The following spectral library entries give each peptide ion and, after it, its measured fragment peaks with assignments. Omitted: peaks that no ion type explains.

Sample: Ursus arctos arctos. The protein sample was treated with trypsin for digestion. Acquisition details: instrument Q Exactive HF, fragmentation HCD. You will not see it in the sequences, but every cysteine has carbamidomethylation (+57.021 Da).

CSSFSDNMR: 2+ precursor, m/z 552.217
#1 120.081 ... 36.7 (imm F)
#2 133.043 ... 54.8 (a1)
#3 158.093 ... 4.1 (y1-NH3)
#4 175.119 ... 24.8 (y1)
#5 207.113 ... 14.1 (SF-CO internal)
#6 220.076 ... 63.5 (a2)
#7 230.059 ... 15.5 (b2-H2O)
#8 235.109 ... 5.2 (SF internal)
#9 248.070 ... 33.4 (b2)
#10 289.133 ... 4.6 (y2-NH3)
#11 306.159 ... 6.6 (y2)
#12 317.091 ... 32.8 (b3-H2O)
#13 335.103 ... 17.1 (b3)
#14 403.176 ... 7.5 (y3-NH3)
#15 419.678 ... 6.3 (y7-H2O(2+))
#16 420.203 ... 54.4 (y3)
#17 535.231 ... 21.9 (y4)
#18 543.206 ... 4.6 (precursor-H2O(2+))
#19 605.237 ... 4.4 (y5-NH3)
#20 622.263 ... 88.6 (y5)
#21 769.332 ... 56.5 (y6)
#22 838.354 ... 8.2 (y7-H2O)
#23 856.363 ... 100.0 (y7)
#24 925.390 ... 6.4 (y8-H2O)
#25 943.396 ... 33.3 (y8)
Est. probability: 99%